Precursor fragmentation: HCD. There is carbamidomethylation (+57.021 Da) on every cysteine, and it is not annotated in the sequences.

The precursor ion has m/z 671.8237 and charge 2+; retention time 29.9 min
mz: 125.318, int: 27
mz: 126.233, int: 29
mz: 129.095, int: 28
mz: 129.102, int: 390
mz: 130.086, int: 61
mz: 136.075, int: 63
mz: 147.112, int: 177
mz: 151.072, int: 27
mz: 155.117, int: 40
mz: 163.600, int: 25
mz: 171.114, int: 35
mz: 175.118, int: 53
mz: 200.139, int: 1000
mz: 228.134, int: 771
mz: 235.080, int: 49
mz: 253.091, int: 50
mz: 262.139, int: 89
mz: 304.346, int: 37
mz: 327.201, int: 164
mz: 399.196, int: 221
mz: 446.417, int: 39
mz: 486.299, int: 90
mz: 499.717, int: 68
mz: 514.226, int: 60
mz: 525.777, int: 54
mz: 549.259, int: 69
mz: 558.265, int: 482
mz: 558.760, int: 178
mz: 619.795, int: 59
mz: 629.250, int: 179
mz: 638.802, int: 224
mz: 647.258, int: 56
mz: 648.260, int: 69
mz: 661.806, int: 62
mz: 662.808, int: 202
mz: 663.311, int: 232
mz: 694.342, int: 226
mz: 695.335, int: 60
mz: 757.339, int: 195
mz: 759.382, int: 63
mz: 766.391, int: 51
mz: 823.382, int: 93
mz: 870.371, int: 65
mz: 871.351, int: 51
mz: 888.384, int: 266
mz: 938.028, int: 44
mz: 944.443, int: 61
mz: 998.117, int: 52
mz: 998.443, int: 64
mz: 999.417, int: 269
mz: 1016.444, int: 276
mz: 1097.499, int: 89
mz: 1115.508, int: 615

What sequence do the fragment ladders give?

The neutral mass of the precursor (m/z 671.8237, 2+) is 1341.633 Da.

The y series is read from the C-terminus and starts from water plus a proton (19.018):
y1 147.112: +128.094 = K
y2 262.139: +115.027 = D
y3 399.196: +137.057 = H
y4 514.226: +115.030 = D
y5 629.250: +115.024 = D
y6 757.339: +128.089 = K
y7 888.384: +131.045 = M
y8 1016.444: +128.060 = Q
y9 1115.508: +99.064 = V
MH+ - last y ion: 227.13 = a gap that fits A + R, or L/I + N, or Q + V (order open)

b series read N-terminus first; origin at a proton (1.007):
b2 228.134: +227.127 = a gap that fits A + R, or L/I + N, or Q + V (order open)
b3 327.201: +99.067 = V
b ion 944.443: +617.242 = a gap that this step does not resolve
Beyond the last b ion, up to the whole peptide (MH+, less water): 380.19 = a gap that this step does not resolve

Together the steps give [227.127 Da]VQMKDDHDK, with each open stretch written as its mass.

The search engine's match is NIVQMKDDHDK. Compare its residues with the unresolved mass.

Gap 227.127 -> NI (227.127)
Calculated mass 1341.635 Da; observed 1341.633 Da.

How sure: firm
Identified fragments: 200.139 -> a2, 228.134 -> b2, 1115.508 -> y9, 558.265 -> y9²⁺, 129.102 -> y1-H2O, 1016.444 -> y8, 999.417 -> y8-NH3, 888.384 -> y7, 663.311 -> precursor-NH3²⁺, 399.196 -> y3, 662.808 -> precursor-H2O²⁺, 757.339 -> y6, 629.250 -> y5, 147.112 -> y1, 327.201 -> b3, 262.139 -> y2, 1097.499 -> y9-H2O, 549.259 -> y9-H2O²⁺, 499.717 -> y8-H2O²⁺, 870.371 -> y7-H2O, 998.443 -> y8-H2O, 130.086 -> y1-NH3, 944.443 -> b8, 514.226 -> y4, 871.351 -> y7-NH3, 253.091 -> int DH